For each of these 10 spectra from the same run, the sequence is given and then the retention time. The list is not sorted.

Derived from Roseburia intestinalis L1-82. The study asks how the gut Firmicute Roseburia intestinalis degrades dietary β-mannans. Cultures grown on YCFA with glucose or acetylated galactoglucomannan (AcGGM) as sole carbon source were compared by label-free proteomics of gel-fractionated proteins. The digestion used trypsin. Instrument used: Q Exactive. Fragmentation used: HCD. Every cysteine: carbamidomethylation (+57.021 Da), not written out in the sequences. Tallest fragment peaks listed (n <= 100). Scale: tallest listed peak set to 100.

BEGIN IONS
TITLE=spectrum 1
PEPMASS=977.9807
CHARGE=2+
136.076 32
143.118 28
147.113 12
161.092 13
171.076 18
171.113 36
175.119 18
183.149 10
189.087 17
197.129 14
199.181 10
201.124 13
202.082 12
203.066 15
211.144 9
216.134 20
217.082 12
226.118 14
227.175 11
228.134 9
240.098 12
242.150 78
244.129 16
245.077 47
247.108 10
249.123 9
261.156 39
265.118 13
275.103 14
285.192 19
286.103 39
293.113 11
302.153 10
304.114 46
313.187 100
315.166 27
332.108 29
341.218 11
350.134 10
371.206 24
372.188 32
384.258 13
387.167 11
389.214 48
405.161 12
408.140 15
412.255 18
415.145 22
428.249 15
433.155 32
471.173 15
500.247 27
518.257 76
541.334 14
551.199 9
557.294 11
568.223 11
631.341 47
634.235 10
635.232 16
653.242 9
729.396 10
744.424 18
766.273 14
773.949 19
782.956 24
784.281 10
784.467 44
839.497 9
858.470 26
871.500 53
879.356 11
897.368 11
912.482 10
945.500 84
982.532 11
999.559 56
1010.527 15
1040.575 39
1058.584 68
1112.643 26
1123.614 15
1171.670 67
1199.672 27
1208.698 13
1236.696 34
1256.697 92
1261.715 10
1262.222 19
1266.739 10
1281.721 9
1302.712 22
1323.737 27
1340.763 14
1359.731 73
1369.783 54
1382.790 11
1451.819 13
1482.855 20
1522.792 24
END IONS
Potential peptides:
- TSDEYGMLLSNLLEQNK, 99%
Annotation:
147.113 → y1 +K
261.156 → y2 +N
389.214 → y3 +Q
518.257 → y4 +E
631.341 → y5 +L
744.424 → y6 +L
858.470 → y7 +N
945.500 → y8 +S
1058.584 → y9 +L
1171.670 → y10 +L
1302.712 → y11 +M
1359.731 → y12 +G
1522.792 → y13 +Y
189.087 → b2 +TS
304.114 → b3 +D
433.155 → b4 +E
653.242 → b6 +YG
784.281 → b7 +M
897.368 → b8 +L
244.129 → y2-NH3
371.206 → y3-H2O
372.188 → y3-NH3
500.247 → y4-H2O
1040.575 → y9-H2O
171.076 → b2-H2O
286.103 → b3-H2O
415.145 → b4-H2O
635.232 → b6-H2O
766.273 → b7-H2O
879.356 → b8-H2O
161.092 → a2
405.161 → a4
199.181 → int LL-CO
201.124 → int LS
202.082 → int SN
203.066 → int SD
217.082 → int DE-CO
227.175 → int LL
228.134 → int NL
245.077 → int DE
265.118 → int EY-CO
275.103 → int EY-H2O
293.113 → int EY
302.153 → int GML
315.166 → int LSN
332.108 → int SDE
341.218 → int NLL
350.134 → int EYG
408.140 → int DEY
428.249 → int LLSN
136.076 → imm. Y
RT: 55.8 min

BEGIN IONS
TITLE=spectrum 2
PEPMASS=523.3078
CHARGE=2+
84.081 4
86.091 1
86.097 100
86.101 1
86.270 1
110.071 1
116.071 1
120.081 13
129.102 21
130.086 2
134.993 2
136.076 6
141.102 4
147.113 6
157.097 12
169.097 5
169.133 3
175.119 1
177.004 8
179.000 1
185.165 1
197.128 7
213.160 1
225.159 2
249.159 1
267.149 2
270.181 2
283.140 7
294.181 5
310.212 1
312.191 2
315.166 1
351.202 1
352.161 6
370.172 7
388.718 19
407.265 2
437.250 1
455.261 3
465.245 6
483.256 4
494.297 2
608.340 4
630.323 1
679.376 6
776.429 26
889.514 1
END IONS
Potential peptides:
- GVIPANSIFK, 99%
Annotation:
147.113 → y1 +K
294.181 → y2 +F
407.265 → y3 +I
494.297 → y4 +S
608.340 → y5 +N
679.376 → y6 +A
776.429 → y7 +P
388.718 → y7^2
889.514 → y8 +I
157.097 → b2 +GV
270.181 → b3 +I
130.086 → y1-NH3
129.102 → a2
141.102 → int PA-CO
169.097 → int PA
185.165 → int VI-CO
213.160 → int VI
283.140 → int PAN
310.212 → int VIP
315.166 → int NSI
370.172 → int PANS
483.256 → int PANSI
630.323 → int PANSIF
84.081 → imm. K-NH3
86.097 → imm. L/I
120.081 → imm. F
RT: 32.4 min

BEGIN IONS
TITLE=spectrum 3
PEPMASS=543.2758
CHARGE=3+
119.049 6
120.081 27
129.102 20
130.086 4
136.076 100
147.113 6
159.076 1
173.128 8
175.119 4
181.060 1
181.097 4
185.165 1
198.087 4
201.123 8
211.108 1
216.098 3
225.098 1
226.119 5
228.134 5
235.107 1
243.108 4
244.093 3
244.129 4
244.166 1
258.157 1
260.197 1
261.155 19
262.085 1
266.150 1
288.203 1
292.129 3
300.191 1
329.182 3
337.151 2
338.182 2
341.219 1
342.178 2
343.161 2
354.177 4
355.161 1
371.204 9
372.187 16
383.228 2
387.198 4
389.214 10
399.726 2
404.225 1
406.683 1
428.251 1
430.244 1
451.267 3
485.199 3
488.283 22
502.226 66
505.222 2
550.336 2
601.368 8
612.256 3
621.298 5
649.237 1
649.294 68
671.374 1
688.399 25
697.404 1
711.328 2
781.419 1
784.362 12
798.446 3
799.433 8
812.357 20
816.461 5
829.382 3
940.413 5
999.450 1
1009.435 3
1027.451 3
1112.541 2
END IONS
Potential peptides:
- RTEDFYQSLVQNK, 99%
Annotation:
147.113 → y1 +K
261.155 → y2 +N
389.214 → y3 +Q
488.283 → y4 +V
601.368 → y5 +L
688.399 → y6 +S
816.461 → y7 +Q
258.157 → b2 +RT
387.198 → b3 +E
502.226 → b4 +D
649.294 → b5 +F
812.357 → b6 +Y
406.683 → b6^2
940.413 → b7 +Q
1027.451 → b8 +S
129.102 → y1-H2O
130.086 → y1-NH3
244.129 → y2-NH3
371.204 → y3-H2O
372.187 → y3-NH3
671.374 → y6-NH3
798.446 → y7-H2O
799.433 → y7-NH3
399.726 → y7-H2O^2
485.199 → b4-NH3
1009.435 → b8-H2O
505.222 → b8-H2O^2
621.298 → a5
784.362 → a6
999.450 → a8
173.128 → int SL-CO
198.087 → int QS-H2O
201.123 → int SL
216.098 → int QS
228.134 → int VQ
243.108 → int QN
292.129 → int YQ
300.191 → int SLV
329.182 → int QSL
341.219 → int LVQ
342.178 → int VQN
428.251 → int QSLV
120.081 → imm. F
136.076 → imm. Y
RT: 24.6 min

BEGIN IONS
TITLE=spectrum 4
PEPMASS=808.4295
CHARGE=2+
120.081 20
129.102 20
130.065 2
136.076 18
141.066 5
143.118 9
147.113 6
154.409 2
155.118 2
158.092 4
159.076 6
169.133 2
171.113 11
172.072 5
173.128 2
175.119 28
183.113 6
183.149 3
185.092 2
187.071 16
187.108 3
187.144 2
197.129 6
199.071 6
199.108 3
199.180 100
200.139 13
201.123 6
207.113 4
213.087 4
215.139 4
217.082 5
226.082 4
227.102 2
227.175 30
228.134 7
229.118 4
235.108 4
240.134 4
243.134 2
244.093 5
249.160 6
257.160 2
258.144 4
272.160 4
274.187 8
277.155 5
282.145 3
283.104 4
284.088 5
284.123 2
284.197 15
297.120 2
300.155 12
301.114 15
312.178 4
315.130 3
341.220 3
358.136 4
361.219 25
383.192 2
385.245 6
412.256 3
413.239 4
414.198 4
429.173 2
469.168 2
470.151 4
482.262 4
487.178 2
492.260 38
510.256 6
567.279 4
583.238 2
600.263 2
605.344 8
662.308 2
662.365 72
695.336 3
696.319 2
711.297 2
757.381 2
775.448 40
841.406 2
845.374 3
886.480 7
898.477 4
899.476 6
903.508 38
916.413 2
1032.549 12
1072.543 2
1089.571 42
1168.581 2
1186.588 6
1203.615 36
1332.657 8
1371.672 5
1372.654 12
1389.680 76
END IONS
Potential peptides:
- LIGENGEQLGIMSVR, 99%
Annotation:
175.119 → y1 +R
274.187 → y2 +V
361.219 → y3 +S
492.260 → y4 +M
605.344 → y5 +I
662.365 → y6 +G
775.448 → y7 +L
903.508 → y8 +Q
1032.549 → y9 +E
1089.571 → y10 +G
1203.615 → y11 +N
1332.657 → y12 +E
1389.680 → y13 +G
695.336 → y13^2
227.175 → b2 +LI
284.197 → b3 +G
413.239 → b4 +E
841.406 → b8
158.092 → y1-NH3
257.160 → y2-NH3
886.480 → y8-NH3
1072.543 → y10-NH3
1186.588 → y11-NH3
1371.672 → y13-H2O
1372.654 → y13-NH3
510.256 → b5-NH3
567.279 → b6-NH3
696.319 → b7-NH3
199.180 → a2
385.245 → a4
143.118 → int IG-CO
159.076 → int GE-CO
171.113 → int IG
172.072 → int NG
187.071 → int GE
187.108 → int SV
226.082 → int EN-H2O
244.093 → int EN
282.145 → int IGE-H2O
283.104 → int GEN-H2O
297.120 → int GEQ-H2O
300.155 → int IGE
301.114 → int GEN
315.130 → int GEQ
358.136 → int GENG
412.256 → int QLGI
414.198 → int IGEN
429.173 → int NGEQ
RT: 37.3 min

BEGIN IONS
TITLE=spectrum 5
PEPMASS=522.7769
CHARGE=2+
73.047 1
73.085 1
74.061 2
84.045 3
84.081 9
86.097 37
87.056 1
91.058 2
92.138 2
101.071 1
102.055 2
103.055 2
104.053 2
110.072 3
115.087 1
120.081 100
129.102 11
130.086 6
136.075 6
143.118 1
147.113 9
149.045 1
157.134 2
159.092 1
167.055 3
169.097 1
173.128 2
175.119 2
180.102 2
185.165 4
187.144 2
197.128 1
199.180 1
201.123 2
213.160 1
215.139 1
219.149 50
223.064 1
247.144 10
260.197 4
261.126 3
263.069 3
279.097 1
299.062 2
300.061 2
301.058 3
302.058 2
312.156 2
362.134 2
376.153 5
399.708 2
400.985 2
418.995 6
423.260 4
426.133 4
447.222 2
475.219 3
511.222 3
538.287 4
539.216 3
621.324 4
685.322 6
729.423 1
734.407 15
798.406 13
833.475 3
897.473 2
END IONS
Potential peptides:
- FVIM[Oxidation]DYLK, 99%
Annotation:
147.113 → y1 +K
260.197 → y2 +L
423.260 → y3 +Y
538.287 → y4 +D
685.322 → y5 +M[Oxidation]
798.406 → y6 +I
399.708 → y6^2
897.473 → y7 +V
247.144 → b2 +FV
129.102 → y1-H2O
130.086 → y1-NH3
621.324 → y5-CH4SO
734.407 → y6-CH4SO
833.475 → y7-CH4SO
219.149 → a2
185.165 → int VI-CO
213.160 → int VI
261.126 → int IM[Oxidation]
263.069 → int M[Oxidation]D
279.097 → int DY
376.153 → int IM[Oxidation]D
426.133 → int M[Oxidation]DY
475.219 → int VIM[Oxidation]D
539.216 → int IM[Oxidation]DY
84.081 → imm. K-NH3
86.097 → imm. L/I
104.053 → imm. M
120.081 → imm. F
136.075 → imm. Y
RT: 37.0 min

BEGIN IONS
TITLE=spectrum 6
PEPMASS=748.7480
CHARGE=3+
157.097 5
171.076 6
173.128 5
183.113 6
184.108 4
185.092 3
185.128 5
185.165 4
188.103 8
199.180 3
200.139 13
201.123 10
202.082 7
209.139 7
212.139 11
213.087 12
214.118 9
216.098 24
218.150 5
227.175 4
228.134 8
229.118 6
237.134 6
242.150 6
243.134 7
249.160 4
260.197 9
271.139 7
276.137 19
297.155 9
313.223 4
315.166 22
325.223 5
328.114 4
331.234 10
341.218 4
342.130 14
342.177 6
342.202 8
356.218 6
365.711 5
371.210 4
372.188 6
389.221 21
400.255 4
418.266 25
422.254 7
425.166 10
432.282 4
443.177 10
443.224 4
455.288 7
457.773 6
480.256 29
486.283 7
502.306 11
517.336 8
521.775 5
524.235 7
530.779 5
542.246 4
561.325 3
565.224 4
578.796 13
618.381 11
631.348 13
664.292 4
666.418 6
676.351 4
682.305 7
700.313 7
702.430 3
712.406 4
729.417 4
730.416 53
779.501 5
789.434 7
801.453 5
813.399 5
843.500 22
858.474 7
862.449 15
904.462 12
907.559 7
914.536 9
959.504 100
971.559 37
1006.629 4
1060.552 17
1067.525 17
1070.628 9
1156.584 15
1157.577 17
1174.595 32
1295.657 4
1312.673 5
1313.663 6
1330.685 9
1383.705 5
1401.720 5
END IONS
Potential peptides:
- M[Oxidation]KLIEVIAGVNTPDETVSAIK, 99%
Annotation:
260.197 → y2 +IK
331.234 → y3 +A
418.266 → y4 +S
517.336 → y5 +V
618.381 → y6 +T
862.449 → y8 +DE
959.504 → y9 +P
480.256 → y9^2
1060.552 → y10 +T
530.779 → y10^2
1174.595 → y11 +N
1330.685 → y13 +GV
1401.720 → y14 +A
276.137 → b2 +M[Oxidation]K
389.221 → b3 +L
502.306 → b4 +I
631.348 → b5 +E
730.416 → b6 +V
365.711 → b6^2
843.500 → b7 +I
422.254 → b7^2
914.536 → b8 +A
457.773 → b8^2
971.559 → b9 +G
486.283 → b9^2
1070.628 → b10 +V
313.223 → y3-H2O
400.255 → y4-H2O
201.123 → y4-NH3^2
729.417 → y7-H2O
521.775 → y10-H2O^2
1156.584 → y11-H2O
1157.577 → y11-NH3
578.796 → y11-H2O^2
1312.673 → y13-H2O
1313.663 → y13-NH3
1383.705 → y14-H2O
212.139 → b2-CH4SO
325.223 → b3-CH4SO
371.210 → b3-H2O
666.418 → b6-CH4SO
712.406 → b6-H2O
779.501 → b7-CH4SO
907.559 → b9-CH4SO
1006.629 → b10-CH4SO
157.097 → int GV
185.092 → int PD-CO
185.128 → int IA
188.103 → int NT-CO
199.180 → int LI-CO
213.087 → int PD
214.118 → int VN
216.098 → int NT
227.175 → int LI
228.134 → int AGV
229.118 → int EV
242.150 → int IAG
243.134 → int IE
271.139 → int GVN
341.218 → int VIAG
342.130 → int PDE
342.177 → int AGVN
342.202 → int IEV
356.218 → int LIE
372.188 → int GVNT
443.177 → int TPDE
455.288 → int LIEV
542.246 → int PDETV
Apparently also in the isolation window: ISNLYDLDETIAK, charge 2, m/z 747.89; its peaks: y2 218.150, b3 315.166, y4 432.282, y5 561.325, y6 676.351, y7 789.434, y8 904.462, y9 1067.525
RT: 37.7 min

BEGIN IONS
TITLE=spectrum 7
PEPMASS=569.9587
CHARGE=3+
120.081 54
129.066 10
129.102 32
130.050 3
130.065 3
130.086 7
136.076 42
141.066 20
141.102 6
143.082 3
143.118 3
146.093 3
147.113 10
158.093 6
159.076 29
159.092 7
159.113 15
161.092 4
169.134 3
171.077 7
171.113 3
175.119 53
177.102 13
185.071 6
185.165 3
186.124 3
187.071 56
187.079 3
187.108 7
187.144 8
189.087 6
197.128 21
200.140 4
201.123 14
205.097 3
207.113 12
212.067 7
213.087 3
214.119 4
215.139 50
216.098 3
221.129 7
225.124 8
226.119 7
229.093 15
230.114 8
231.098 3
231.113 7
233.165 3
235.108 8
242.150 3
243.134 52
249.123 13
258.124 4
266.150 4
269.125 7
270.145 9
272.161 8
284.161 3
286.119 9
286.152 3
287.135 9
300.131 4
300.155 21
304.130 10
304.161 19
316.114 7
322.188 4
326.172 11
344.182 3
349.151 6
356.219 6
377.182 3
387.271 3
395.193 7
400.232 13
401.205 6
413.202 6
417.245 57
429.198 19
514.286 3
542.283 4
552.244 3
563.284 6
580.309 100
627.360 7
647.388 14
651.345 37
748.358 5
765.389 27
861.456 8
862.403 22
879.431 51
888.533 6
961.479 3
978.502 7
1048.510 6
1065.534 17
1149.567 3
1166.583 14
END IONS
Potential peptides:
- GEIEITSVNNAYLER, 99%
Annotation:
175.119 → y1 +R
304.161 → y2 +E
417.245 → y3 +L
580.309 → y4 +Y
651.345 → y5 +A
765.389 → y6 +N
879.431 → y7 +N
978.502 → y8 +V
1065.534 → y9 +S
1166.583 → y10 +T
187.071 → b2 +GE
300.155 → b3 +I
429.198 → b4 +E
542.283 → b5 +I
158.093 → y1-NH3
286.152 → y2-H2O
287.135 → y2-NH3
563.284 → y4-NH3
748.358 → y6-NH3
862.403 → y7-NH3
961.479 → y8-NH3
1048.510 → y9-NH3
159.076 → a2
272.161 → a3
401.205 → a4
514.286 → a5
159.113 → int SV-CO
161.092 → int TS-CO
171.077 → int TS-H2O
186.124 → int VN-CO
187.108 → int SV
187.144 → int IT-CO
189.087 → int TS
197.128 → int IT-H2O
207.113 → int AY-CO
214.119 → int VN
215.139 → int IT
225.124 → int EI-H2O
229.093 → int NN
235.108 → int AY
243.134 → int EI
300.131 → int NNA
326.172 → int EIT-H2O
344.182 → int EIT
349.151 → int NAY
356.219 → int IEI
136.076 → imm. Y
RT: 33.8 min

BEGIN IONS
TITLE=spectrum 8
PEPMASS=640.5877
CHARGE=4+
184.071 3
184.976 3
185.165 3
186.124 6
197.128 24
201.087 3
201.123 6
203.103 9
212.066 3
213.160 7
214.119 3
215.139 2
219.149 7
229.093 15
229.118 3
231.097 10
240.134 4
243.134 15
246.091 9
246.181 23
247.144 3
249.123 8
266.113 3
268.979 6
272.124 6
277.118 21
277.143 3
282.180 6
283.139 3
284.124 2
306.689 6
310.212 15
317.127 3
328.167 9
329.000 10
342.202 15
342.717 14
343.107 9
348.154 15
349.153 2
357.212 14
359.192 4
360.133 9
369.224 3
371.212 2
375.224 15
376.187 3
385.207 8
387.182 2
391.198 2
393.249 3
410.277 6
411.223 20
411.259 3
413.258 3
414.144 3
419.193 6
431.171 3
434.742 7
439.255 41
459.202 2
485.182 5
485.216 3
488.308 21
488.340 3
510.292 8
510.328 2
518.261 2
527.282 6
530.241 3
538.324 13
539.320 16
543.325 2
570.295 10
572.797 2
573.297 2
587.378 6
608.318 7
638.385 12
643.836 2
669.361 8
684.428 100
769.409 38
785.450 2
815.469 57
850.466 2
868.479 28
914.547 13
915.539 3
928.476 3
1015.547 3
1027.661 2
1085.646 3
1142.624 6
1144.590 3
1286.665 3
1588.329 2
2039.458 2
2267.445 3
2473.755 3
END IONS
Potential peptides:
- TEKPALEVFEAAMNNVMPVLEVK, 99%
Annotation:
246.181 → y2 +VK
375.224 → y3 +E
488.308 → y4 +L
587.378 → y5 +V
684.428 → y6 +P
342.717 → y6^2
815.469 → y7 +M
1142.624 → y10 +NNV
231.097 → b2 +TE
359.192 → b3 +K
527.282 → b5 +PA
769.409 → b7 +LE
385.207 → b7^2
868.479 → b8 +V
434.742 → b8^2
1015.547 → b9 +F
1144.590 → b10 +E
572.797 → b10^2
608.318 → b11^2 +A
1286.665 → b12 +A
643.836 → b12^2
357.212 → y3-H2O
850.466 → b8-H2O
203.103 → a2
185.165 → int VL-CO
186.124 → int NV-CO
197.128 → int PV
201.087 → int EA
201.123 → int EV-CO
213.160 → int VL
214.119 → int NV
215.139 → int LE-CO
219.149 → int VF-CO
229.093 → int NN
229.118 → int EV
243.134 → int LE
246.091 → int MN
247.144 → int VF
249.123 → int FE-CO
272.124 → int EAA
277.118 → int FE
282.180 → int PAL
310.212 → int PVL
317.127 → int AMN
328.167 → int VMP
342.202 → int LEV
348.154 → int FEA
360.133 → int MNN
376.187 → int EVF
410.277 → int KPAL
411.223 → int PALE
419.193 → int FEAA
431.171 → int AMNN
439.255 → int PVLE
459.202 → int MNNV
510.292 → int PALEV
538.324 → int PVLEV
573.297 → b10^2 isotope
RT: 63.0 min

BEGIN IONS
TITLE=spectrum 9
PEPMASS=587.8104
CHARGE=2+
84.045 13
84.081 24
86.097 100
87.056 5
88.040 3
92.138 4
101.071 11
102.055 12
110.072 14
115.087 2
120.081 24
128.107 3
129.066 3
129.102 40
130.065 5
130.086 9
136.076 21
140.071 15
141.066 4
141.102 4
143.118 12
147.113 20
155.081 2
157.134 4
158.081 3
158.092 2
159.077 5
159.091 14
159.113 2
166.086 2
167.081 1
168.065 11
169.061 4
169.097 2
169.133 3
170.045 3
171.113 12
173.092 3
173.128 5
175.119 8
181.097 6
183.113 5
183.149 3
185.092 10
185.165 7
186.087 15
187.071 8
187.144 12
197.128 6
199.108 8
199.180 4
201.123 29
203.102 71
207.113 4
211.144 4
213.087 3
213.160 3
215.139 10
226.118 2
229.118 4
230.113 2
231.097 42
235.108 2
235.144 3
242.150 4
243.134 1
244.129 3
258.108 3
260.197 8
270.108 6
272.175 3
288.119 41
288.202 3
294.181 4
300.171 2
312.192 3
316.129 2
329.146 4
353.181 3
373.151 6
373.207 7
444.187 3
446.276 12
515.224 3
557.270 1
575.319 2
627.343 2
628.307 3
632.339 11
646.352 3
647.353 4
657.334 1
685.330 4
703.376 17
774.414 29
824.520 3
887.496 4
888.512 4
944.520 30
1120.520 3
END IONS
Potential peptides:
- TEGLAAGEWLK, 99%
Annotation:
147.113 → y1 +K
260.197 → y2 +L
446.276 → y3 +W
575.319 → y4 +E
632.339 → y5 +G
703.376 → y6 +A
774.414 → y7 +A
887.496 → y8 +L
944.520 → y9 +G
231.097 → b2 +TE
288.119 → b3 +G
129.102 → y1-H2O
130.086 → y1-NH3
213.087 → b2-H2O
270.108 → b3-H2O
203.102 → a2
101.071 → int AG-CO
129.066 → int AG
143.118 → int GL-CO
159.077 → int EG-CO
169.061 → int EG-H2O
171.113 → int GL
187.071 → int EG
242.150 → int GLA
258.108 → int AGE
272.175 → int WL-CO
300.171 → int WL
316.129 → int EW
329.146 → int AAGE
373.151 → int GEW
444.187 → int AGEW
84.045 → imm. E-H2O
84.081 → imm. K-NH3
86.097 → imm. L/I
102.055 → imm. E
159.091 → imm. W
RT: 32.5 min

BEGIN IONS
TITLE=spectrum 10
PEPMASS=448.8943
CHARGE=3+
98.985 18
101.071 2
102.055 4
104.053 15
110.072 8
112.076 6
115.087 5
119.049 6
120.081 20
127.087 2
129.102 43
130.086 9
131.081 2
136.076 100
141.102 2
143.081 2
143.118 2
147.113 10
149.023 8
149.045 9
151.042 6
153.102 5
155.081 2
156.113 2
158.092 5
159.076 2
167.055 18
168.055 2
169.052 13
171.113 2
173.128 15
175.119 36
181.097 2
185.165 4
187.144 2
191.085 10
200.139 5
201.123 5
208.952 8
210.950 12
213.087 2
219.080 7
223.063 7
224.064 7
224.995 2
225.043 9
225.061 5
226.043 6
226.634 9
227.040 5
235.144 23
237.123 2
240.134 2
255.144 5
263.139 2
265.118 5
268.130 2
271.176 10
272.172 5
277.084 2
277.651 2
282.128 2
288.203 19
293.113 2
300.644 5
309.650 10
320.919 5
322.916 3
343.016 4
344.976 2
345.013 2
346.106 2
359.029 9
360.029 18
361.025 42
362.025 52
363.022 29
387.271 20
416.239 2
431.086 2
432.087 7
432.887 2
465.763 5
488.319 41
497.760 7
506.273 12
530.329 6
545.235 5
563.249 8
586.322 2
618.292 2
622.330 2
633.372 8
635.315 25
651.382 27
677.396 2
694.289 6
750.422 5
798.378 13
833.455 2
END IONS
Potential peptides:
- AKEM[Oxidation]SMYTVLR, 98%
Annotation:
175.119 → y1 +R
288.203 → y2 +L
387.271 → y3 +V
488.319 → y4 +T
651.382 → y5 +Y
200.139 → b2 +AK
563.249 → b5 +EM[Oxidation]S
282.128 → b5^2
694.289 → b6 +M
158.092 → y1-NH3
271.176 → y2-NH3
633.372 → y5-H2O
545.235 → b5-H2O
102.055 → imm. E
104.053 → imm. M
136.076 → imm. Y
RT: 18.4 min